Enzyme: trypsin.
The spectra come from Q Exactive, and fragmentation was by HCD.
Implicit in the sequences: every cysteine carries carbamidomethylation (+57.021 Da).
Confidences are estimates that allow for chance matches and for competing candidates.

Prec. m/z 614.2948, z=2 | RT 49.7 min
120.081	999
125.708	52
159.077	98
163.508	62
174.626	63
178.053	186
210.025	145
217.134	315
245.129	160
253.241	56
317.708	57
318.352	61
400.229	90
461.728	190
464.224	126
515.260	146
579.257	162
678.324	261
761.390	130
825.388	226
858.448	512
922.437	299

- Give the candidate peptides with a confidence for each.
  TGFPFVDAAM[+15.9949]R
Confidence: near certain, 99%

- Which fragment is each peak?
  120.081 immonium F, 159.077 b2, 217.134 int FP-CO, 245.129 int FP, 400.229 y4-CH4SO, 461.728 y8 2+, 464.224 y4, 515.260 y5-CH4SO, 579.257 y5, 678.324 y6, 761.390 y7-CH4SO, 825.388 y7, 858.448 y8-CH4SO, 922.437 y8